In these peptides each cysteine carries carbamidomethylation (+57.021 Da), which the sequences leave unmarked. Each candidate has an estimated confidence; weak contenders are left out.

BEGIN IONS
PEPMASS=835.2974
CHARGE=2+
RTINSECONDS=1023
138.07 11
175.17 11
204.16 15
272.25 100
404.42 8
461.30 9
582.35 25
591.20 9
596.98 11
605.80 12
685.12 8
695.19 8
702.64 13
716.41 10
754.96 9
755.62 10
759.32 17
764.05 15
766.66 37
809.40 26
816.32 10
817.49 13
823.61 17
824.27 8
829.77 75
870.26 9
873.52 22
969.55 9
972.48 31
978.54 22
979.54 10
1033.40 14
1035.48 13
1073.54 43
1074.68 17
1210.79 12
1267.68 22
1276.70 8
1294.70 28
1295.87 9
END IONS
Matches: {"DDGDSM[Oxidation]CGGPGMSDPR": "99%"}
PTMs: oxidation on M6 | Calculated mass: 1668.5814 Da | Precursor error: -0.7 ppm | Matched intensity: 26% | Bonds covered: 7 of 15 | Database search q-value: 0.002 | Taxon: Homo sapiens | Observed mass: 1668.580 Da | Order not fixed by the main ion series: D1-D4, S5-M6, P10-D14
Peaks accounted for:
y1 +R	175.17
y2 +P	272.25
y7	759.32
y8 +G	816.32
y9 +G	873.52
y10 +C	1033.40
y12 +SM[Oxidation]	1267.68

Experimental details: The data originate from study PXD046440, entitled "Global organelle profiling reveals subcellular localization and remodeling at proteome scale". Species in the dataset: Homo sapiens and Human coronavirus OC43. Conditions of this sample: strain: HEK293; material: cells. Proteolysis was carried out with trypsin. Acquired on Orbitrap Fusion Lumos with HCD. MS2 resolution: low (0.5 m/z tolerance).